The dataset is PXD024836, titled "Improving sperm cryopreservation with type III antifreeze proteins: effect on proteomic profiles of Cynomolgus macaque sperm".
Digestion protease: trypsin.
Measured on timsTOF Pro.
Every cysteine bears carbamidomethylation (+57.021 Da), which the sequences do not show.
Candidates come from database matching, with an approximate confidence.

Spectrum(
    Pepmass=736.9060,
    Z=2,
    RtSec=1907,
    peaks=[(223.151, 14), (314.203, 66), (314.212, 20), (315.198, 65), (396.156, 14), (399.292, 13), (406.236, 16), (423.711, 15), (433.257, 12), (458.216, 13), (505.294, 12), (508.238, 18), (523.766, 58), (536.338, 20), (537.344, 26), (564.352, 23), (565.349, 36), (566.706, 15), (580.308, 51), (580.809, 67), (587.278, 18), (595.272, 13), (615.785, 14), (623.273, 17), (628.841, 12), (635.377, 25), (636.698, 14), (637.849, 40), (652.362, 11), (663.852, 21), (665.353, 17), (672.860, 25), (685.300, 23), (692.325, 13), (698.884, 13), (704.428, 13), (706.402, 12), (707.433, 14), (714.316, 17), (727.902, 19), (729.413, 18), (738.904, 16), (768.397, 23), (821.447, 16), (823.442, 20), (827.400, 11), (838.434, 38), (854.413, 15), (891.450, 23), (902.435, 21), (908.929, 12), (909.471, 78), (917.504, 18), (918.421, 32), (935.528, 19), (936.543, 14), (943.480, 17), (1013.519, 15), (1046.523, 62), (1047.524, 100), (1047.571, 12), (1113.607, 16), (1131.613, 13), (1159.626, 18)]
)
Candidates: {"SLILHAADISHPAK": "99%"}
Mods: none; Molecular formula: C66H109N19O19; Calculated monoisotopic mass: 1471.8147 Da; Precursor mass error: -11.7 ppm; Cleavages seen: 7 of 13; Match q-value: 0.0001; Precursor neutral mass: 1471.797 Da; Specificity: one end was not made by the enzyme; Order not shown by the fragments: S1-I3, A7-D8, I9-H11, P12-A13
Ion assignments:
b(3) 314.212
y(3) 315.198
y(10)²⁺ 523.766
b(5) 564.352
y(11)²⁺ 580.308
y(11)²⁺+i 580.809
b(6) 635.377
y(6) 652.362
b(13)²⁺ 663.852
precursor-H2O²⁺ 727.902
b(8) 821.447
y(8) 838.434
y(9)-H2O 891.450
y(9) 909.471
y(10) 1046.523
y(11) 1159.626